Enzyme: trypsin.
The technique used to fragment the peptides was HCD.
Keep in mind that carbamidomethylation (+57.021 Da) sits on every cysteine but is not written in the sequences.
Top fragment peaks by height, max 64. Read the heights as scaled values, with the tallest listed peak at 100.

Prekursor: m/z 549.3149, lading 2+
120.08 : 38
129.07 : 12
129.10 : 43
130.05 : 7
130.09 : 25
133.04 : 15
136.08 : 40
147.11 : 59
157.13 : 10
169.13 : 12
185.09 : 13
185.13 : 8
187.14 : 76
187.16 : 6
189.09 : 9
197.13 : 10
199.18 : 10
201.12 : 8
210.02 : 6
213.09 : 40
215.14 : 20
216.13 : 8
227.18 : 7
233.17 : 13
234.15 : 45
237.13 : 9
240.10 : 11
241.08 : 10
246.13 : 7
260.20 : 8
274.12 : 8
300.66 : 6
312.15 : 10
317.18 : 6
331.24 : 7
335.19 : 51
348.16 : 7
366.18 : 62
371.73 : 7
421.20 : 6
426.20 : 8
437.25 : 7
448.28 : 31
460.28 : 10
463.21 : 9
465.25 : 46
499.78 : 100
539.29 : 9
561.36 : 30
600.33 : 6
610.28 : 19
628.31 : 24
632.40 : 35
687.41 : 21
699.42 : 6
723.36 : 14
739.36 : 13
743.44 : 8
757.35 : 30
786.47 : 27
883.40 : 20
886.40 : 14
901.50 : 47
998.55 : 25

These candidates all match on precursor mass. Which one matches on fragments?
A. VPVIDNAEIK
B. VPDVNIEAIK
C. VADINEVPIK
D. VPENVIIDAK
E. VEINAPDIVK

Choose B, VPDVNIEAIK.

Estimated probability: 99%
Ions assigned:
y1-18: 129.10
y1-17: 130.09
y1: 147.11
a2: 169.13
b2: 197.13
y2: 260.20
b3: 312.15
y3: 331.24
int PDVN: 426.20
y4: 460.28
y9^2+: 499.78
y6: 687.41
y7: 786.47
y8: 901.50
y9: 998.55